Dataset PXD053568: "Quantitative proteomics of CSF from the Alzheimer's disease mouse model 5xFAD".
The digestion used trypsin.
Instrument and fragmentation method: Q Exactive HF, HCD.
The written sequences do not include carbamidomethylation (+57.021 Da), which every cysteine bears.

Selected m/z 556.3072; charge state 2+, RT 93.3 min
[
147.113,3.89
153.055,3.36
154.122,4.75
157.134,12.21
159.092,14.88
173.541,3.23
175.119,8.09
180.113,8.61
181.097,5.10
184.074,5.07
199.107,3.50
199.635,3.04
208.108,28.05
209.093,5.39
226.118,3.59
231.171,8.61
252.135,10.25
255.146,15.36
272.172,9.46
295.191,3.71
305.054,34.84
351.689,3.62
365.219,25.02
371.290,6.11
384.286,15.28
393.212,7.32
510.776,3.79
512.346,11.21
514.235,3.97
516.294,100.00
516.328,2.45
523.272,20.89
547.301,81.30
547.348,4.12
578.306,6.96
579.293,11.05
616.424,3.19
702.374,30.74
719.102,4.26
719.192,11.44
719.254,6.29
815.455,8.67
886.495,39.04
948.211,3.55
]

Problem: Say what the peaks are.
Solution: 175.119 (y1), 272.172 (y2), 516.294 (y4), 702.374 (y5), 351.689 (y5(2+)), 815.455 (y6), 886.495 (y7), 226.118 (b2), 255.146 (y2-17), 208.108 (b2-18), 209.093 (b2-17), 393.212 (b4-17), 578.306 (b5-18), 579.293 (b5-17), 547.301 (prec-18(2+)), 159.092 (imm W)

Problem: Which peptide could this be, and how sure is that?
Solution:
#1 QPALWPFPR 99%